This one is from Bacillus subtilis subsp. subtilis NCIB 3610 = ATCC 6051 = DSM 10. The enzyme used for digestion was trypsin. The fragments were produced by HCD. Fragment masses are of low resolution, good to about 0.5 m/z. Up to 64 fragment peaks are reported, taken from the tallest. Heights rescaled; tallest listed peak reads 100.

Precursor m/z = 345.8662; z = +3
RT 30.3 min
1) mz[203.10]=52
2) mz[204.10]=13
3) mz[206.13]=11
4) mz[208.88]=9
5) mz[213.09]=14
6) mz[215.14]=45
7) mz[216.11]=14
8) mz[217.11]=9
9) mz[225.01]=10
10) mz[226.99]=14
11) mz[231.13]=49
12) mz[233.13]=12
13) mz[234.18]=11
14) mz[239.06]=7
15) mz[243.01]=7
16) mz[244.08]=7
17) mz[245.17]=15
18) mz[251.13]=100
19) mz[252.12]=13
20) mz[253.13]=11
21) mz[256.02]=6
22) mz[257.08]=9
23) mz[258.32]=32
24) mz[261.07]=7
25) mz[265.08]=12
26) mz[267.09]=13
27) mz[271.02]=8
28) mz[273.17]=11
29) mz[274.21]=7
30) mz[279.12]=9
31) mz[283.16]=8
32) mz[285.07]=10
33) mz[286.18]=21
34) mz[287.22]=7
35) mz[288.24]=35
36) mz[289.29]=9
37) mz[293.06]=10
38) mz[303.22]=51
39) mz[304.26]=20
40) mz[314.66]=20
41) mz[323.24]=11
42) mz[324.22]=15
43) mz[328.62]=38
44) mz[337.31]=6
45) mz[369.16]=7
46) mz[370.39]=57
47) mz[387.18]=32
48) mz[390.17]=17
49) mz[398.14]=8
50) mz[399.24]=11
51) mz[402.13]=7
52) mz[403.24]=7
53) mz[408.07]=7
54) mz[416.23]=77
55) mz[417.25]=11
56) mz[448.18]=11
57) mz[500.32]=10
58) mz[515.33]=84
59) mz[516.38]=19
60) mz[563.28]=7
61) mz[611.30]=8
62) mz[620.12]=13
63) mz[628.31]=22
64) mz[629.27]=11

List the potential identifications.
DYEIVLRK, probability 95%

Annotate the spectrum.
mz,ion
251.13,a2
258.32,y4^2
279.12,b2
303.22,y2
314.66,y5^2
408.07,b3
416.23,y3
417.25,y3 13C
515.33,y4
516.38,y4 13C
620.12,b5
628.31,y5
629.27,y5 13C

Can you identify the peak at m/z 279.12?
The signal at m/z 279.12 corresponds to b2, namely the first 2 residues (DY), charge 1+.

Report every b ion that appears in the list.
b2, b3 and b5.

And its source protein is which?
Septum site-determining protein DivIVA (divIVA, P71021), residues 35 to 42.

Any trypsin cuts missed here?
1 left uncut: after R7.